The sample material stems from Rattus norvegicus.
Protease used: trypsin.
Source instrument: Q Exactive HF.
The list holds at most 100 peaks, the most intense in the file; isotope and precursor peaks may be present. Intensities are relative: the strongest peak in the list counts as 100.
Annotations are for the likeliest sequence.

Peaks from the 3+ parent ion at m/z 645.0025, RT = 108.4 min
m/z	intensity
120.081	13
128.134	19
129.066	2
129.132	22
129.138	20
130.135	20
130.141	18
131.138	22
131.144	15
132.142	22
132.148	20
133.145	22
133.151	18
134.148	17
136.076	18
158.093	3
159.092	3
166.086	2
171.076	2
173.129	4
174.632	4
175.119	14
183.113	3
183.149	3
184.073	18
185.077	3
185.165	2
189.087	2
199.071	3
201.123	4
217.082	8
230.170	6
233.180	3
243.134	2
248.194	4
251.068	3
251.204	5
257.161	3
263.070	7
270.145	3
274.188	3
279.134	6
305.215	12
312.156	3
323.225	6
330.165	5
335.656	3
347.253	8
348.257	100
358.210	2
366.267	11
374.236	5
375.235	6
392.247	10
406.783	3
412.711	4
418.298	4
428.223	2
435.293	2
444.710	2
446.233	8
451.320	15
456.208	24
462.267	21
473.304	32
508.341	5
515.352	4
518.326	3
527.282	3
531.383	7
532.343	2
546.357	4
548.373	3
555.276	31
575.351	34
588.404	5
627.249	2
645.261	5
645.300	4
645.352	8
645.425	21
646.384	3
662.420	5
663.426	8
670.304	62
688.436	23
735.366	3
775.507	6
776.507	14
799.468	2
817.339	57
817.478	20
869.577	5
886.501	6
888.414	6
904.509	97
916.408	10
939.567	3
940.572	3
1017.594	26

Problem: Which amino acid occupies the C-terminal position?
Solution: Arginine (R).

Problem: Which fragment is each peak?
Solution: reporter ion (128.134), reporter ion (129.132), reporter ion (129.138), reporter ion (130.135), reporter ion (130.141), reporter ion (131.138), reporter ion (131.144), reporter ion (132.142), reporter ion (132.148), reporter ion (133.145), reporter ion (133.151), reporter ion (134.148), y1-17 (158.093), int(ST-18) (171.076), int(IS-28) (173.129), y1 (175.119), int(IS-18) (183.113), int(ST) (189.087), int(SE-18) (199.071), int(IS) (201.123), int(SE) (217.082), int(EL) (243.134), y2-17 (257.161), int(DM[Oxidation]) (263.070), y2 (274.188), tag ion (305.215), int(ISE-18) (312.156), int(ISE) (330.165), y3-17 (358.210), y3 (375.235), b1 (456.208), y4 (462.267), a2 (527.282), b2 (555.276), y5 (575.351), b3 (670.304), y6 (688.436), y7-18 (799.468), b4 (817.339), y7 (817.478), y8-18 (886.501), a5 (888.414), y8 (904.509), b5 (916.408), y9 (1017.594)

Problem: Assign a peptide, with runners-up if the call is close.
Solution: {"[TMTpro]-C[Trioxidation]VDM[Oxidation]VISELISTVR": "fairly high"}

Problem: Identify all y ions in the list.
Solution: y1, y2, y3, y4, y5, y6, y7, y8 and y9.